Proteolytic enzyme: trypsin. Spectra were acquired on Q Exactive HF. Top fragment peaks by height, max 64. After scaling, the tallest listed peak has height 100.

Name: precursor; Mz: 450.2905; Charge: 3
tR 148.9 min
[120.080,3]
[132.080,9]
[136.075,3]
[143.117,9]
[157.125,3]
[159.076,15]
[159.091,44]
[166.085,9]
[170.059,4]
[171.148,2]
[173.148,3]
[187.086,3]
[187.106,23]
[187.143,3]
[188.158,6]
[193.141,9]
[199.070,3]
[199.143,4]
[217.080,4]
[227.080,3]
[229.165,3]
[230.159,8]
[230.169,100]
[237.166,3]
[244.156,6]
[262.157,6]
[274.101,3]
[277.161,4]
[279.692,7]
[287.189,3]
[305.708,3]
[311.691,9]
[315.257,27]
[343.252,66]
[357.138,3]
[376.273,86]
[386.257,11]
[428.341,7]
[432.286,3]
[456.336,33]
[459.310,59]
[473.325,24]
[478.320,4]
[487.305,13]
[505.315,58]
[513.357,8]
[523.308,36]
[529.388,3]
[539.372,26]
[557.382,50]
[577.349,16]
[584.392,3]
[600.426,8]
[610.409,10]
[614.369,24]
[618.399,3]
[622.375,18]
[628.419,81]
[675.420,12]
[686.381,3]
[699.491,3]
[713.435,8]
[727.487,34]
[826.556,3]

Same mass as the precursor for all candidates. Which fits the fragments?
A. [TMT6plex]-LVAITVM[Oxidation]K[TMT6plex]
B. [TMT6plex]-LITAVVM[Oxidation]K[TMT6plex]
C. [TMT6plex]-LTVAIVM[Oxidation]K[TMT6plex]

Answer: B, [TMT6plex]-LITAVVM[Oxidation]K[TMT6plex].

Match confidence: confident, 99%
Peak assignments: 171.148 -> internal-VV-CO, 199.143 -> internal-VV, 230.159 -> y2-CH4SO^2+, 230.169 -> cleaved tag, 262.157 -> y2^2+, 279.692 -> y3-CH4SO^2+, 311.691 -> y3^2+, 315.257 -> a1, 343.252 -> b1, 376.273 -> y1, 428.341 -> a2, 456.336 -> b2, 459.310 -> y2-CH4SO, 523.308 -> y2, 529.388 -> a3, 539.372 -> b3-H2O, 557.382 -> b3, 600.426 -> a4, 610.409 -> b4-H2O, 622.375 -> y3, 628.419 -> b4, 699.491 -> a5, 727.487 -> b5, 826.556 -> b6